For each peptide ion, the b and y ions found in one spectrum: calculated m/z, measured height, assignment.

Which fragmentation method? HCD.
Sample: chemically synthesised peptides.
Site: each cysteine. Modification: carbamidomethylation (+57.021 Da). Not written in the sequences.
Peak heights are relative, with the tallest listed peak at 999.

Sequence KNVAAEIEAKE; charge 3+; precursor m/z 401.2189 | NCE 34
789.399; 13 "y7"
726.414; 35 "b7"
718.362; 36 "y6"
613.330; 594 "b6"
589.319; 264 "y5"
484.288; 768 "b5"
480.256; 6 "y9++"
476.235; 765 "y4"
413.251; 743 "b4"
347.193; 879 "y3"
342.214; 507 "b3"
307.169; 26 "b6++"
295.163; 118 "y5++"
276.155; 999 "y2"
242.648; 10 "b5++"
207.129; 24 "b4++"
174.100; 7 "y3++"
148.060; 240 "y1"

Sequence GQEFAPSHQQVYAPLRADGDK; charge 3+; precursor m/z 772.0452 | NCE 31
1684.840; 26 "y15"
1597.808; 21 "y14"
1460.749; 113 "y13"
1332.691; 197 "y12"
1209.565; 20 "b11"
1204.632; 183 "y11"
1110.496; 36 "b10"
1105.564; 464 "y10"
1084.511; 18 "b20++"
1065.024; 208 "y19++"
1000.503; 230 "y18++"
998.487; 17 "b18++"
942.500; 267 "y9"
926.969; 428 "y17++"
891.450; 999 "y16++"
871.463; 482 "y8"
842.924; 91 "y15++"
827.405; 99 "b15++"
799.408; 209 "y14++"
774.410; 27 "y7"
730.878; 47 "y13++"
661.326; 55 "y6"
533.235; 71 "b5"
505.225; 77 "y5"
471.754; 54 "y9++"
462.198; 33 "b4"
436.235; 98 "y8++"
319.161; 175 "y3"
315.130; 400 "b3"
262.140; 21 "y2"
186.087; 864 "b2"
147.113; 102 "y1"

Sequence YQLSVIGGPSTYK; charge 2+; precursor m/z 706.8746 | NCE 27
1249.679; 13 "y12"
1121.620; 761 "y11"
1008.536; 609 "y10"
921.504; 227 "y9"
822.436; 598 "y8"
818.441; 6 "b8"
761.419; 7 "b7"
709.352; 593 "y7"
704.398; 20 "b6"
652.330; 148 "y6"
625.343; 15 "y12++"
595.309; 71 "y5"
591.314; 63 "b5"
561.314; 11 "y11++"
498.256; 6 "y4"
492.245; 61 "b4"
411.721; 4 "y8++"
411.224; 44 "y3"
405.213; 221 "b3"
310.176; 34 "y2"
292.129; 999 "b2"
147.113; 23 "y1"

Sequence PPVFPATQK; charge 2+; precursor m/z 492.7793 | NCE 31
887.499; 576 "y8"
838.446; 82 "b8"
790.446; 254 "y7"
710.387; 188 "b7"
691.377; 571 "y6"
609.340; 246 "b6"
544.309; 499 "y5"
538.302; 40 "b5"
444.253; 999 "y8++"
441.250; 274 "b4"
376.219; 84 "y3"
294.181; 144 "b3"
275.171; 63 "y2"
195.113; 113 "b2"
147.113; 444 "y1"

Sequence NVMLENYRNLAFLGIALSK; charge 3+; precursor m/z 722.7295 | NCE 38
1578.810; 53 "b13"
1318.657; 52 "b11"
977.035; 187 "y17++"
919.561; 144 "y9"
911.515; 158 "y16++"
854.973; 74 "y15++"
848.524; 188 "y8"
790.451; 133 "y14++"
733.430; 46 "y13++"
701.456; 235 "y7"
651.898; 52 "y12++"
588.372; 443 "y6"
531.350; 132 "y5"
418.266; 450 "y4"
347.229; 521 "y3"
345.159; 334 "b3"
234.145; 985 "y2"
214.119; 999 "b2"
147.113; 677 "y1"

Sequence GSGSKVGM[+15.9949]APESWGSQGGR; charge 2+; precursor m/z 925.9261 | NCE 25
1562.690; 50 "b16"
1434.643; 462 "y14"
1434.632; 462 "b15"
1335.575; 930 "y13"
1290.578; 92 "b13"
1278.553; 142 "y12"
1131.518; 388 "y11"
1104.499; 42 "b12"
1060.481; 999 "y10"
1017.467; 94 "b11"
897.415; 50 "y18++"
853.899; 149 "y17++"
834.385; 182 "y8"
825.389; 120 "y16++"
791.372; 310 "b9"
781.873; 151 "y15++"
747.353; 165 "y7"
720.334; 145 "b8"
573.299; 102 "b7"
561.274; 207 "y6"
516.278; 524 "b6"
417.209; 166 "b5"
289.114; 89 "b4"

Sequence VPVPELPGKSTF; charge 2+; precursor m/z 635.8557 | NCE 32
1171.636; 8 "y11"
1074.583; 56 "y10"
1004.578; 8 "b10"
975.515; 496 "y9"
917.545; 15 "b9"
878.462; 35 "y8"
789.451; 13 "b8"
749.419; 197 "y7"
732.429; 5 "b7"
636.335; 925 "y6"
586.322; 20 "y11++"
553.316; 7 "b11++"
539.282; 31 "y5"
537.795; 26 "y10++"
522.292; 24 "b5"
502.792; 7 "b10++"
488.261; 443 "y9++"
482.261; 46 "y4"
393.250; 17 "b4"
375.213; 8 "y7++"
354.166; 10 "y3"
318.671; 9 "y6++"
296.197; 213 "b3"
267.134; 70 "y2"
197.128; 999 "b2"
166.086; 72 "y1"

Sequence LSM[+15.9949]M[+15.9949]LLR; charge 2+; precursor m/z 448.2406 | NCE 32
782.390; 999 "y6"
695.358; 561 "y5"
608.278; 52 "b5"
548.323; 997 "y4"
495.194; 116 "b4"
401.287; 663 "y3"
391.699; 549 "y6++"
348.183; 432 "y5++"
288.203; 555 "y2"
274.665; 88 "y4++"
201.123; 432 "b2"
175.119; 675 "y1"

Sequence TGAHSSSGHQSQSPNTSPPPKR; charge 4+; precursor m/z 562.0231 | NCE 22
826.356; 285 "b17++"
782.840; 143 "b16++"
782.452; 40 "y7"
732.317; 269 "b15++"
712.368; 62 "y13++"
681.404; 97 "y6"
672.660; 58 "y19+++"
648.339; 104 "y12++"
626.973; 85 "y18+++"
626.769; 170 "b13++"
594.372; 999 "y5"
583.253; 26 "b12++"
551.240; 140 "b17+++"
540.793; 42 "y10++"
522.229; 302 "b16+++"
519.223; 40 "b11++"
497.319; 149 "y4"
488.547; 39 "b15+++"
475.707; 98 "b10++"
475.248; 27 "y13+++"
411.678; 80 "b9++"
341.206; 93 "y6++"
297.690; 430 "y5++"

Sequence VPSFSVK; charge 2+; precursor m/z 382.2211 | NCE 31
664.366; 564 "y6"
567.314; 466 "y5"
518.261; 35 "b5"
480.282; 142 "y4"
332.687; 999 "y6++"
246.181; 48 "y2"
197.128; 89 "b2"
147.113; 266 "y1"